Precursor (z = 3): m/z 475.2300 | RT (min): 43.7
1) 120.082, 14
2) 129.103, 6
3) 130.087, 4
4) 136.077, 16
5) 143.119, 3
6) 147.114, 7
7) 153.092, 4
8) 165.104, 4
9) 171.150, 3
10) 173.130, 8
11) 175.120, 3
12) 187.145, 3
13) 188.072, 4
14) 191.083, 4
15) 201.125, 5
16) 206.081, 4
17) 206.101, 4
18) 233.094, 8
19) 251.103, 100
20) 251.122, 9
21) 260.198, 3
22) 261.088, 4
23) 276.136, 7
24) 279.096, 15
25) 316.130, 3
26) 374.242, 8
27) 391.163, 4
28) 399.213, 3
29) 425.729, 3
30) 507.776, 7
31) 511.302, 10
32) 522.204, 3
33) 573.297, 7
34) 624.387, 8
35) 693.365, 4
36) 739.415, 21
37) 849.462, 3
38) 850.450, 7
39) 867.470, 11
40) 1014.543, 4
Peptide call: DYMFQDLHNLK
Confidence: very strong
Mods: none | Calculated monoisotopic mass: 1422.6602 Da | Precursor error: +5.6 ppm | Explained intensity: 78% | Bond coverage: 9 of 10 | Taxon: Homo sapiens | Neutral mass: 1422.668 Da
Peak labels: {"y1": 147.114, "y2": 260.198, "y3": 374.242, "y4": 511.302, "y5": 624.387, "y6": 739.415, "y7": 867.470, "y8": 1014.543, "y8²⁺": 507.776, "y9²⁺": 573.297, "b2": 279.096, "y1-H2O": 129.103, "y1-NH3": 130.087, "y7-H2O": 849.462, "y7-NH3": 850.450, "y7-NH3²⁺": 425.729, "b2-H2O": 261.088, "a2": 251.103, "int FQ": 276.136, "int FQD": 391.163, "int MFQD": 522.204, "immonium F": 120.082, "immonium Y": 136.077}

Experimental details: Sample: Homo sapiens. Fragmentation technique: HCD.